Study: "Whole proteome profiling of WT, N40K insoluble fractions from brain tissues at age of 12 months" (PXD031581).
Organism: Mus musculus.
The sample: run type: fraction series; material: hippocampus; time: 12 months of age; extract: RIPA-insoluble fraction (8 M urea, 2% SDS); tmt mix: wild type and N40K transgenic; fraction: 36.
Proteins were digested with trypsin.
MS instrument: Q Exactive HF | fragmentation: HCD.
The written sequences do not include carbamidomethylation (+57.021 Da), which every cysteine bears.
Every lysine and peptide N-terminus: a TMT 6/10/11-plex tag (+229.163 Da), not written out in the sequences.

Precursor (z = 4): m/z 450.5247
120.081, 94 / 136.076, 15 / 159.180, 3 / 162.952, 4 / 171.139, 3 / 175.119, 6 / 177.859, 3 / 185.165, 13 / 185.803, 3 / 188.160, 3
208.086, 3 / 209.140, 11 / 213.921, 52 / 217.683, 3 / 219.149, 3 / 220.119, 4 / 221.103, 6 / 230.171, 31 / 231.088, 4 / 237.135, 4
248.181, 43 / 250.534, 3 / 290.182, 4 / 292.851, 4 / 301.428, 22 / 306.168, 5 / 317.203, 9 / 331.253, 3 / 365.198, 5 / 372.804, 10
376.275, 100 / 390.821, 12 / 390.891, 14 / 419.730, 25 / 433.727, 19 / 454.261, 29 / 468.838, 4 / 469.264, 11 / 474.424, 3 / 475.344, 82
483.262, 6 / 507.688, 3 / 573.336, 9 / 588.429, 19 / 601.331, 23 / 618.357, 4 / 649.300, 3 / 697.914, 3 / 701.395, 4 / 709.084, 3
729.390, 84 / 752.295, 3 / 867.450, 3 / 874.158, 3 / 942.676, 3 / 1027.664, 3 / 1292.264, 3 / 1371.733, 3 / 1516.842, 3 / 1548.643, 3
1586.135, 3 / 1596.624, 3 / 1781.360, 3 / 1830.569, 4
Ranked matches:
1. SHFQHVFVIVK (99%)
PTMs: only the fixed ones; Calculated mass: 1798.0660 Da; Explained intensity: 60%
Fragment matches:
- y1, 376.275
- imm. F, 120.081
- b4, 729.390
- y2, 475.344
- cleaved tag, 230.171
- b2, 454.261
- b3, 601.331
- b5++, 433.727
- y3, 588.429
- internal HV-CO, 209.140
- b1, 317.203
- a3, 573.336
- b6++, 483.262
- b4++, 365.198
- internal HV, 237.135
- a4, 701.395